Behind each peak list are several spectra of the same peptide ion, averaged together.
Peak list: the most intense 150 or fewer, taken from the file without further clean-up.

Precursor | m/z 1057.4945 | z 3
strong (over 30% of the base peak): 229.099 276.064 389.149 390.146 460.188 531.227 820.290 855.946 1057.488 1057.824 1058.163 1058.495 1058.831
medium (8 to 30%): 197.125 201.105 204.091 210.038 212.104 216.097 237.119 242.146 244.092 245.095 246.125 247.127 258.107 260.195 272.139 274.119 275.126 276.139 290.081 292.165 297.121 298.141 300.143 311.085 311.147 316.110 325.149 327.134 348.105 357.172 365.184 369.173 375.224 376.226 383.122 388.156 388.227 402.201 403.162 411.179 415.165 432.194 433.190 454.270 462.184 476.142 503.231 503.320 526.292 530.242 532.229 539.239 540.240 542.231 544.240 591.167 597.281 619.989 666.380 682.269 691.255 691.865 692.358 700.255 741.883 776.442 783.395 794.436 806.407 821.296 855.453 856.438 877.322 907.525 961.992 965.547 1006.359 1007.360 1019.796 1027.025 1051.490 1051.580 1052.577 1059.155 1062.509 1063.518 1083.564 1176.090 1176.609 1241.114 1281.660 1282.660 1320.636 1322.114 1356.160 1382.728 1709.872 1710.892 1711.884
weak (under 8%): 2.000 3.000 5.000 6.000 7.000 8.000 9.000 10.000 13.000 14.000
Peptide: LC[Carbamidomethyl]DAAC[Carbamidomethyl]EGELENVPMVTTESGLQYKDIK (0.99)
Mods: carbamidomethylation on C2 and carbamidomethylation on C6; Theoretical neutral mass: 3169.4618 Da
Assignments: a2 = 246.125, a2 M+1 = 247.127, DAA internal = 258.107, y2 = 260.195, b2 = 274.119, EGE internal = 316.110, LEN internal = 357.172, y3 = 375.224, b3 = 389.149, b3 M+1 = 390.146, a4 = 432.194, y7^2 = 454.270, b4 = 460.188, C[Carbamidomethyl]EGE internal = 476.142, a5 = 503.231, y4 = 503.320, y9^2 = 526.292, b5 = 531.227, b5 M+1 = 532.229, y5 = 666.380, b6 = 691.255, y12^2 = 691.865, y12^2 M+1 = 692.358, y6-18 = 776.442, y6 = 794.436, b7 = 820.290, b7 M+1 = 821.296, y15^2 = 855.453, b8 = 877.322, y7 = 907.525, y17^2 = 961.992, b9 = 1006.359, b9 M+1 = 1007.360, y27^3 = 1019.796, parent-18^3 = 1051.490, y9 = 1051.580, y9 M+1 = 1052.577, parent^3 = 1057.488, parent^3 M+1 = 1057.824, parent^3 M+2 = 1058.163, parent^3 M+3 = 1058.495, y21^2 = 1176.090, y21^2 M+1 = 1176.609, y11 = 1281.660, y11 M+1 = 1282.660, y23^2 = 1320.636, y24^2 = 1356.160, y12 = 1382.728, y15 = 1709.872, y15 M+1 = 1710.892, y15 M+2 = 1711.884

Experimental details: Species of origin: Zea mays. Peptide fragmentation: CID.